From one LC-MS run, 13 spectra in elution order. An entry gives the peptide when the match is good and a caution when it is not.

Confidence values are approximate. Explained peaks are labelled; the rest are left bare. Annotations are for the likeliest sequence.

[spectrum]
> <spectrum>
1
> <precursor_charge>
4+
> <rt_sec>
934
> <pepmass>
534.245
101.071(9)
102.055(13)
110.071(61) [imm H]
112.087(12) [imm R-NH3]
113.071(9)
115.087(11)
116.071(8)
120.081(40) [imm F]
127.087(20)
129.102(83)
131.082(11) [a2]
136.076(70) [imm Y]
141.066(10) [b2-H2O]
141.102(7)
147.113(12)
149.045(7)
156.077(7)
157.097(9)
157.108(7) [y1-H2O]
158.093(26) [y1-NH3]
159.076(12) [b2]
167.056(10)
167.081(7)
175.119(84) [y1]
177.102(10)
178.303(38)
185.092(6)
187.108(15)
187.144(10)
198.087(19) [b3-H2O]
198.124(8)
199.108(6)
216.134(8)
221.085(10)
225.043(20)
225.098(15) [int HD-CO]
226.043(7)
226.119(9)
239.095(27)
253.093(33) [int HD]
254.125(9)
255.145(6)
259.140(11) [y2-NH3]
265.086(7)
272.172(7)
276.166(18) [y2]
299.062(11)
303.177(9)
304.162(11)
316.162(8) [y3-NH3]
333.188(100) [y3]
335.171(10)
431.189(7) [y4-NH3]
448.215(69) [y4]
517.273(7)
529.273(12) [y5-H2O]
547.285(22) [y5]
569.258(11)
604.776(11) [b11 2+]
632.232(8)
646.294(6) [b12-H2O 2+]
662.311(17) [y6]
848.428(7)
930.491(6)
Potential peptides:
* ASGFKNVHDHDTYDVDGTR: fairly high, 90%
Share of listed intensity explained: 58%
Backbone bonds with an ion: 8 of 18
Order taken from the database: A1-S2, G3-D11, T12-Y13

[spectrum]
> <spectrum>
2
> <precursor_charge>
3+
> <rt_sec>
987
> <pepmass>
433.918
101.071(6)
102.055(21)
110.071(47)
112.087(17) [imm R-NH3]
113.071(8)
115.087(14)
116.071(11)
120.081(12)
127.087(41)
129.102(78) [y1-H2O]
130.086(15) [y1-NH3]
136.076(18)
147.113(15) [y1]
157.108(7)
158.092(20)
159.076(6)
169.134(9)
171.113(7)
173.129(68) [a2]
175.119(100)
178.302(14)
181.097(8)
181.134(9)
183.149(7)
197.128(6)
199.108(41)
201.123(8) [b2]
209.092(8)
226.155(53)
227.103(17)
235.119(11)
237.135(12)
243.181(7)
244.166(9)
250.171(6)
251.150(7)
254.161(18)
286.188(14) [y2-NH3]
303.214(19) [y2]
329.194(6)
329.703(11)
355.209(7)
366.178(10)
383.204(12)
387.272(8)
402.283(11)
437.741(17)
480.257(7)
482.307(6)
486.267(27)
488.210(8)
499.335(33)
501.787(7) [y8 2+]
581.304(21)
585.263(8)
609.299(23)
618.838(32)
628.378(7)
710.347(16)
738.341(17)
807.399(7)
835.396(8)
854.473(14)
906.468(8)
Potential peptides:
* SLPTDRDVIRK: medium, 70%
* another sequence or form: very low, 30%

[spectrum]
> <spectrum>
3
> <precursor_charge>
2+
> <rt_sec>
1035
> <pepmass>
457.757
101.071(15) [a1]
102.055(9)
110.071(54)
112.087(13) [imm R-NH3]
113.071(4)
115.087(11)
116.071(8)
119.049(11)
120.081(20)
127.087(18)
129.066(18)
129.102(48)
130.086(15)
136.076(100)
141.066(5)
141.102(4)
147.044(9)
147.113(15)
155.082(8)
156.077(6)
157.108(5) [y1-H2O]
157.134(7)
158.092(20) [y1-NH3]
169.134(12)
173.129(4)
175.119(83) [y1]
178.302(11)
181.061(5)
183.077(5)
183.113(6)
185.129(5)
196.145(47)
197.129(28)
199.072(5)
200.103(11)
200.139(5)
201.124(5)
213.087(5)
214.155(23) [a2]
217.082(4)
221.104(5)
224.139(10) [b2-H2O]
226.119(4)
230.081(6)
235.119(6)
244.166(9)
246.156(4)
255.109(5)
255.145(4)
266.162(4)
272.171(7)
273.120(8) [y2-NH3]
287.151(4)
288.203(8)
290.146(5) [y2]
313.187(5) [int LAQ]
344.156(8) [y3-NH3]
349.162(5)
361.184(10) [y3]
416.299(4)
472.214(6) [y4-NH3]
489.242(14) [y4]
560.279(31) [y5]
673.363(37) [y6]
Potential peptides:
* QILAQADR: high, 98%
Share of listed intensity explained: 33%
Backbone bonds with an ion: 6 of 7
Order taken from the database: Q1-I2

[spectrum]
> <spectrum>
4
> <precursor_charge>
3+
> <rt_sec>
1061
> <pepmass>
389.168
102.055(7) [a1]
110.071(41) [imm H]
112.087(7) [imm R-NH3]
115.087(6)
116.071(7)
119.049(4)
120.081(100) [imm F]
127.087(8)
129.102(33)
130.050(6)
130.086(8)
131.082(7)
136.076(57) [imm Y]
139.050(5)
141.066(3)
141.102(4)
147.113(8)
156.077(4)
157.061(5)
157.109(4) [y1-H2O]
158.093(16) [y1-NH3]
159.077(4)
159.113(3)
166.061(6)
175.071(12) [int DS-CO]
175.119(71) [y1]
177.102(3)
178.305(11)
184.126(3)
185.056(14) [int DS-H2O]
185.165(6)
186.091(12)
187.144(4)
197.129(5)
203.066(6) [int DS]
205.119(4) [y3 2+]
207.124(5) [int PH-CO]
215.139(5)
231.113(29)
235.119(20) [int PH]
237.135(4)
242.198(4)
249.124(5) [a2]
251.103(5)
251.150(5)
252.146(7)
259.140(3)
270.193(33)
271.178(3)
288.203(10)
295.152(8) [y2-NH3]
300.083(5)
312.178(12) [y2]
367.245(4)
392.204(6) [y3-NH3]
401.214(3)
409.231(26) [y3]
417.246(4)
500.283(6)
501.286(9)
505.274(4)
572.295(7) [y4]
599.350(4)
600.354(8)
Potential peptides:
* EFDSDYPHR: low, 50%
* another sequence or form: low, 50%

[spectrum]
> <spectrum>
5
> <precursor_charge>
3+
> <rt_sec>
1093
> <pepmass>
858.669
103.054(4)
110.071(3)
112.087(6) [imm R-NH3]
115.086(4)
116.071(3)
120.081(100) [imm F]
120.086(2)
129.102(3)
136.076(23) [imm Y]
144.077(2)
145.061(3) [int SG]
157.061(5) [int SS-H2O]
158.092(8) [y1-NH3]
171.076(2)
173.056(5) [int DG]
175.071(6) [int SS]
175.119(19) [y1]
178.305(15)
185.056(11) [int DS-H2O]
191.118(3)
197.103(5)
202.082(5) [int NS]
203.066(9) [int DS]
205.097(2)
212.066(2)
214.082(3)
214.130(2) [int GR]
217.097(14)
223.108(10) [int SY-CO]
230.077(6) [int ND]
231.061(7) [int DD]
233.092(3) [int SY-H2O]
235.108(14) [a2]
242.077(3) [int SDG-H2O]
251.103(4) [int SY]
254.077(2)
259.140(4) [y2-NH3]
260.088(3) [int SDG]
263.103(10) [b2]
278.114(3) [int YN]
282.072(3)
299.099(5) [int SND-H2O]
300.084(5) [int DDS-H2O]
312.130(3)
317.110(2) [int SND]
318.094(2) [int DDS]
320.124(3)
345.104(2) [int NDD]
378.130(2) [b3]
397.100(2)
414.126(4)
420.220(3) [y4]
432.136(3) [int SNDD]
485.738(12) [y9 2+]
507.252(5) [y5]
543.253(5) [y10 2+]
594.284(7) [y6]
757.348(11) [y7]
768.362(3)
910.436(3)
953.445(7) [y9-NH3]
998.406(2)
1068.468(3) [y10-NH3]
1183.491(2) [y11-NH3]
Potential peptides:
* FDDSDGGDSYNSNDDGRYSSGSTR: fairly high, 90%
Share of listed intensity explained: 79%
Backbone bonds with an ion: 9 of 23
Order taken from the database: F1-D2, S4-D14, G16-R17, G21-T23

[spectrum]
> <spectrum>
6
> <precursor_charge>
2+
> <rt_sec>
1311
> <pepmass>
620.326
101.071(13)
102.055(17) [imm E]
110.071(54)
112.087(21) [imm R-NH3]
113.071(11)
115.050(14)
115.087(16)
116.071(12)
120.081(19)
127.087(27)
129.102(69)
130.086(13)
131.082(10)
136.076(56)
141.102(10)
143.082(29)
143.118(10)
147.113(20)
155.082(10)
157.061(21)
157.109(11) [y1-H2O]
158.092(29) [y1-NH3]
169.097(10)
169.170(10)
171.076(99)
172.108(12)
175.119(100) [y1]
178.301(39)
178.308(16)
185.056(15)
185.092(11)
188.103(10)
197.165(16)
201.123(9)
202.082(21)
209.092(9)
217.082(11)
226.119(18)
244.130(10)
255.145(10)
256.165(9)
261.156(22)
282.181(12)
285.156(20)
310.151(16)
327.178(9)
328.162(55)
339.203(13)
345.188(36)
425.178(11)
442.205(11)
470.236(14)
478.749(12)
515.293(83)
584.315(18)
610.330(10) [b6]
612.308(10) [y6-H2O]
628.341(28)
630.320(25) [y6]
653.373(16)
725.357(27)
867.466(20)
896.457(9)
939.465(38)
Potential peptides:
* TPASPREAPTGR: low, 40%
* another sequence or form: low, 60%

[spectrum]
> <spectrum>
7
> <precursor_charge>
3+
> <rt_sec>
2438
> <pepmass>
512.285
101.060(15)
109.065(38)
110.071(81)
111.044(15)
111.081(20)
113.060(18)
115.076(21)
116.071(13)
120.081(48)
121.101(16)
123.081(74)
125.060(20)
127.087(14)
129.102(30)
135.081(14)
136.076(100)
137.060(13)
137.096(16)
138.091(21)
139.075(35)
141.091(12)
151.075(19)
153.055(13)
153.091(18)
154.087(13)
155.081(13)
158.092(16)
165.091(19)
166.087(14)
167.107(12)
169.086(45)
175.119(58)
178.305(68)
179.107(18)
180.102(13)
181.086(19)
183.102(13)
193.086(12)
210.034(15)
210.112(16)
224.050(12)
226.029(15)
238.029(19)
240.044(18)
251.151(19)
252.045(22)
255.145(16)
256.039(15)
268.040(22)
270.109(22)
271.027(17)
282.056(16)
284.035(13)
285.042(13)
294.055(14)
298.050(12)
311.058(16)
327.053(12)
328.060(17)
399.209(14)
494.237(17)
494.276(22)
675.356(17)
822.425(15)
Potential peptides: none found

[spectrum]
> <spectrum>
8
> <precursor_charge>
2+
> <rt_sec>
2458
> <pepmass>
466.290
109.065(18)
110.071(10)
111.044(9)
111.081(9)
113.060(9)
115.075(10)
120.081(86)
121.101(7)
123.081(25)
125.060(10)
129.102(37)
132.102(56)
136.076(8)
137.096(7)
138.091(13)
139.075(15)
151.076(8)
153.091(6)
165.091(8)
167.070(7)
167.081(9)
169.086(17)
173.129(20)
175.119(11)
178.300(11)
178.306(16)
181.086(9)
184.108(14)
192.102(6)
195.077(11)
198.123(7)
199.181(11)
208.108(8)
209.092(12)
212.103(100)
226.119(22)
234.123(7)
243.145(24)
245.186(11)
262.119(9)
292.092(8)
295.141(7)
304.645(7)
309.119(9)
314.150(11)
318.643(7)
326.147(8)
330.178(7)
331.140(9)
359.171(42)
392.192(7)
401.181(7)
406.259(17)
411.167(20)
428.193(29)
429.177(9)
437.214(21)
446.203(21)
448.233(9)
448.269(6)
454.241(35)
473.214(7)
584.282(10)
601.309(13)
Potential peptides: unidentified

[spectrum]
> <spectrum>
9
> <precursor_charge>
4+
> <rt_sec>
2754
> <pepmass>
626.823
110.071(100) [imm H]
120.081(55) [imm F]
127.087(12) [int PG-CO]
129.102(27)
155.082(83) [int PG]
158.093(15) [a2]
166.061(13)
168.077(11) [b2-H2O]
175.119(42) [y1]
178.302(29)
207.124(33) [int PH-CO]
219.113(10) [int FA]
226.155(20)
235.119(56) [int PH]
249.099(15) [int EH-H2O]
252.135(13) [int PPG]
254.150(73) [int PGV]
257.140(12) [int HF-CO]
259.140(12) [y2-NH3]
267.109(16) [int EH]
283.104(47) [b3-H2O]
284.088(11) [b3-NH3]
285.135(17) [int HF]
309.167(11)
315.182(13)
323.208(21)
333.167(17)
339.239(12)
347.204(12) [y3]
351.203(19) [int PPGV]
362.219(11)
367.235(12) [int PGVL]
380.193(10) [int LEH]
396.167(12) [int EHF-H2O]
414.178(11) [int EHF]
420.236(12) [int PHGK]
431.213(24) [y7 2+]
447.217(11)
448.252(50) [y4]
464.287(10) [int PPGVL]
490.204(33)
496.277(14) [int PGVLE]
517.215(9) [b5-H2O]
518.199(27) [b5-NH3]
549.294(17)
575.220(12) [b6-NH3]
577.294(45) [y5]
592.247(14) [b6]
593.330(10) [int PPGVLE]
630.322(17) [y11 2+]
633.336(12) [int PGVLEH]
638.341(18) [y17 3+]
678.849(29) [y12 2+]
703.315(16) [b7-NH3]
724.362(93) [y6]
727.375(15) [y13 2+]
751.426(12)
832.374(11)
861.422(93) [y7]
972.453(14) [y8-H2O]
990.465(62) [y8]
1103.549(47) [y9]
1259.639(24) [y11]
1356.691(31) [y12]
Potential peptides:
* QGDPHGKFALPPGVLEHFETATR: high, 99%
Share of listed intensity explained: 84%
Backbone bonds with an ion: 12 of 22
Order taken from the database: Q1-G6, K7-L10, G13-V14, A21-T22

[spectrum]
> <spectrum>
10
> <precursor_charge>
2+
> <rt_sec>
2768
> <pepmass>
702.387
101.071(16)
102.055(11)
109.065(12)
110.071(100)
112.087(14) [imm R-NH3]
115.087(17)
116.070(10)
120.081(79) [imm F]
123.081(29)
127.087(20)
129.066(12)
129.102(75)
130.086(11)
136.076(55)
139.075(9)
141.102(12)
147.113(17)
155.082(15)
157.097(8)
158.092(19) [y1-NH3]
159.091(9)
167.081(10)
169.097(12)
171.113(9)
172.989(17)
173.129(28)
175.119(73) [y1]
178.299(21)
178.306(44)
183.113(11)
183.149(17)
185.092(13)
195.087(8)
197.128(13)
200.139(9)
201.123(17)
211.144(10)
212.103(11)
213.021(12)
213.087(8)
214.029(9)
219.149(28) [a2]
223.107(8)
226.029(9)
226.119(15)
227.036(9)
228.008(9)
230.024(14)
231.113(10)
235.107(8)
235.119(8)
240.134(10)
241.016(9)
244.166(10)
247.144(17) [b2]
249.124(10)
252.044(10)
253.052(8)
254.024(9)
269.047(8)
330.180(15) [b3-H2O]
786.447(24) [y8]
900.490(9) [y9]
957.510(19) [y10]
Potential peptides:
* VFTVGNPSSGLGLR: fairly high, 85%
* another sequence or form: very low, 15%
Share of listed intensity explained: 25%
Backbone bonds with an ion: 5 of 13
Order taken from the database: V1-F2, T3-V4, P7-L13

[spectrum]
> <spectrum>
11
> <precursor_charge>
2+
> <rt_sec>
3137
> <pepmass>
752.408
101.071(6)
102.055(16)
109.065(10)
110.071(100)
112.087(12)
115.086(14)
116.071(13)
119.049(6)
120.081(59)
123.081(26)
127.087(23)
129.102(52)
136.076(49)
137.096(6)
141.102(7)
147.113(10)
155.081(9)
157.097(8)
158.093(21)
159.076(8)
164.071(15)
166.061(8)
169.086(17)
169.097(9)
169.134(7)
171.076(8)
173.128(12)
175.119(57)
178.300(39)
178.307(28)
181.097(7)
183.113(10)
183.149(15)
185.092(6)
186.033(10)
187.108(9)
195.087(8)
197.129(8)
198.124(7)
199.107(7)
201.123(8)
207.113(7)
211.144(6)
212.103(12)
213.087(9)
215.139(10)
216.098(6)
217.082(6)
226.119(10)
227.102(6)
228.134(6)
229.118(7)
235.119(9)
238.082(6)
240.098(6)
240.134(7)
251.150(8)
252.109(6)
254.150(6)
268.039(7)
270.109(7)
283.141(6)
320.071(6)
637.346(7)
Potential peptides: unassigned

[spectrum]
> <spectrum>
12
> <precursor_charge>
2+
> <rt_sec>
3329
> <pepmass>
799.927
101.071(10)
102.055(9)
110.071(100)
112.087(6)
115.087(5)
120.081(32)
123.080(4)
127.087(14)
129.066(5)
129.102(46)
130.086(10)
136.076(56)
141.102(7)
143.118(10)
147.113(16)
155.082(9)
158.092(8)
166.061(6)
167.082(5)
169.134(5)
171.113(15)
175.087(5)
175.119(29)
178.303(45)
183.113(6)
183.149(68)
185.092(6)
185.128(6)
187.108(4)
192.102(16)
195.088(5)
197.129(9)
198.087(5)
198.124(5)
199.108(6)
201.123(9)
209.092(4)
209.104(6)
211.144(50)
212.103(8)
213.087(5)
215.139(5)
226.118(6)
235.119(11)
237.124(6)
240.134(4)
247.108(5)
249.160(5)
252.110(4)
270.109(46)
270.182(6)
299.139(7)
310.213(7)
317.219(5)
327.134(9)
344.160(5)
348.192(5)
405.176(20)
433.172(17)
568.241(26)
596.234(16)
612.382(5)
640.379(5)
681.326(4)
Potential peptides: unassigned

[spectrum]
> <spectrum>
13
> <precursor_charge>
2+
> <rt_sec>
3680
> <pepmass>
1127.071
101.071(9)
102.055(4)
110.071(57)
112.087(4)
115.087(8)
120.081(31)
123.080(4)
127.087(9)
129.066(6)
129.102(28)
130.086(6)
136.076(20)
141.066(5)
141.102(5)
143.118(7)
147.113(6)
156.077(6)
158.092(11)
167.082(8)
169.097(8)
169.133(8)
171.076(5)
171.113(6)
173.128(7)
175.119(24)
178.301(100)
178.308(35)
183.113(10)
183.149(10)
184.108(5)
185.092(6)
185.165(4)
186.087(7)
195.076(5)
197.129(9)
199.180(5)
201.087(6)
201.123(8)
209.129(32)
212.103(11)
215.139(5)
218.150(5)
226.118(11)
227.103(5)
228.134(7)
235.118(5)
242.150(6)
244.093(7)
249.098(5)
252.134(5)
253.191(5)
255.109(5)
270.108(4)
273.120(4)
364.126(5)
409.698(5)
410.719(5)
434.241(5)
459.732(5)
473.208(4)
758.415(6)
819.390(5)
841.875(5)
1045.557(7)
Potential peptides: none found

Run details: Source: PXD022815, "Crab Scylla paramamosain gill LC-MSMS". Species: Scylla paramamosain. The protein sample was treated with trypsin for digestion. Mass spectrometer: Orbitrap Fusion Lumos. Fragmentation method: HCD.